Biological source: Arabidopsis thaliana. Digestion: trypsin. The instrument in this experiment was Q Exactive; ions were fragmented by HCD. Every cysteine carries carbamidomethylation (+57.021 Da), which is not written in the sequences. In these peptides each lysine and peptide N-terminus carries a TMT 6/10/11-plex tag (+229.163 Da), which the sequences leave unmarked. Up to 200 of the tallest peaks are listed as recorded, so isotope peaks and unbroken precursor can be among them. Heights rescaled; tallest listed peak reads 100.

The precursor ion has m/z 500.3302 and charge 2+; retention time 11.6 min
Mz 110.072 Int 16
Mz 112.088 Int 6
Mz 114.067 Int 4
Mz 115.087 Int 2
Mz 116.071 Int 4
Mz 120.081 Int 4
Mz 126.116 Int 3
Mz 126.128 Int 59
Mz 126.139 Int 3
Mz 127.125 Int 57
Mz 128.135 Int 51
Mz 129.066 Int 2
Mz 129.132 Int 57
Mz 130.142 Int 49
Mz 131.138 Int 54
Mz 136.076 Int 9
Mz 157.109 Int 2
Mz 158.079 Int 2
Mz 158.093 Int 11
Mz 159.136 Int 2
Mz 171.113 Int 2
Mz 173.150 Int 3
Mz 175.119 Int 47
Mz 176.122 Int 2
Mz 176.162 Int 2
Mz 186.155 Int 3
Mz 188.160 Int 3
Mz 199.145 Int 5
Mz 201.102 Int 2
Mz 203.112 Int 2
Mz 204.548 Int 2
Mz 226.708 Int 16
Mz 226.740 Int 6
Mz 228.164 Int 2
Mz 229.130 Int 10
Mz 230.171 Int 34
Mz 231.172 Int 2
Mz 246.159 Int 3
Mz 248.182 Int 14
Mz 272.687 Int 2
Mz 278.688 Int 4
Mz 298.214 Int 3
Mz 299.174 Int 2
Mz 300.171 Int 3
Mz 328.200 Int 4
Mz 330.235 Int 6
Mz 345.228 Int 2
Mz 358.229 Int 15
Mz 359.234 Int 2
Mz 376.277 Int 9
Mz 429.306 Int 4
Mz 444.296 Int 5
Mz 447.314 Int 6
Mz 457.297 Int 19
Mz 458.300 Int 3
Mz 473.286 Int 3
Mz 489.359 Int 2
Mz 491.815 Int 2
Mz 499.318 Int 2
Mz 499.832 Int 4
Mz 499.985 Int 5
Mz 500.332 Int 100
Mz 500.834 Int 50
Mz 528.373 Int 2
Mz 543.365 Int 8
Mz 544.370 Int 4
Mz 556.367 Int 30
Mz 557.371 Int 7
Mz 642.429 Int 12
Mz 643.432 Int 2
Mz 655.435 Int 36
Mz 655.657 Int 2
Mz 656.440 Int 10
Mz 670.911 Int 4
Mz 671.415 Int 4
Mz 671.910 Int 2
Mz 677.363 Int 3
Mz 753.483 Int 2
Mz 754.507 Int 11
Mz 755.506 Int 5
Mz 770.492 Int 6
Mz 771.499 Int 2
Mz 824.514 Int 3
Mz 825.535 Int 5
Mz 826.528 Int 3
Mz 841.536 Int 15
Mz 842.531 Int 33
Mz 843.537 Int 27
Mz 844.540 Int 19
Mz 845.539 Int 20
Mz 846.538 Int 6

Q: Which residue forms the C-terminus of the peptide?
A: It is arginine (R).

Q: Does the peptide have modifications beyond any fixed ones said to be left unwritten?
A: No modification to report.

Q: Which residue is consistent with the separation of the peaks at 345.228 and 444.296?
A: Observed difference: 99.068. Matching residue: valine (V). Residue mass: 99.068.

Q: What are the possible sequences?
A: QVVVVAR
Confidence: 90%

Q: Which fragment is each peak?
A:
precursor++ 500.332
reporter ion 126.128
reporter ion 129.132
reporter ion 127.125
reporter ion 131.138
reporter ion 128.135
precursor++ M+1 500.834
reporter ion 130.142
y1+ 175.119
b4+ 655.435
tag ion 230.171
b3+ 556.367
b2+ 457.297
b1+ 358.229
y6+ 642.429
b5+ 754.507
y1-NH3+ 158.093
y2-NH3+ 229.130
b4+ M+1 656.440
y5+ 543.365
b3+ M+1 557.371
immonium R-NH3 112.088
a1+ 330.235
b6+ 825.535
VV internal 199.145
y4+ 444.296
b5+ M+1 755.506
y3-NH3+ 328.200
a2+ 429.306
y5+ M+1 544.370
y2+ 246.159
b6+ M+1 826.528
reporter ion 126.116
b2+ M+1 458.300
VVV internal 298.214
VA internal 171.113
y6+ M+1 643.432
a3+ 528.373
precursor-NH3++ 491.815
b1+ M+1 359.234
y3+ 345.228
y1+ M+1 176.122
y1-H2O+ 157.109
tag ion M+1 231.172

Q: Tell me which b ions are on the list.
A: b1, b2, b3, b4, b5 and b6.